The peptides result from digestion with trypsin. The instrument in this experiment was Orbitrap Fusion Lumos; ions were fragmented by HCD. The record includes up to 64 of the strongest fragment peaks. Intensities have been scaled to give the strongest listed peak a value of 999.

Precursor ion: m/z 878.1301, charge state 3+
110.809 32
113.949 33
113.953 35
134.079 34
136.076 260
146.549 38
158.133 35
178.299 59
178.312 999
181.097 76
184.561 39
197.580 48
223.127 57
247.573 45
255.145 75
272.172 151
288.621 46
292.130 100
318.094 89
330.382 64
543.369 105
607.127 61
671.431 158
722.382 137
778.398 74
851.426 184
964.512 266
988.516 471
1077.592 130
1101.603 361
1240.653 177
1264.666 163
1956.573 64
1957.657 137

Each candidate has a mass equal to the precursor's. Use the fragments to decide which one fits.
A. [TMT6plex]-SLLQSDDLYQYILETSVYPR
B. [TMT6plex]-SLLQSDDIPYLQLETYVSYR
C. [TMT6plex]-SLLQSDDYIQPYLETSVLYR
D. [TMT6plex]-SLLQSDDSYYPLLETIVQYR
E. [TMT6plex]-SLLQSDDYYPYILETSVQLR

Choice A ([TMT6plex]-SLLQSDDLYQYILETSVYPR).

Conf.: near certain, 99%
Interpreted peaks: 136.076: imm Y | 255.145: y2-17 | 272.172: y2 | 292.130: internal YQ | 318.094: internal SDD | 543.369: b3 | 671.431: b4 | 722.382: y6 | 851.426: y7 | 964.512: y8 | 988.516: b7 | 1077.592: y9 | 1101.603: b8 | 1240.653: y10 | 1264.666: b9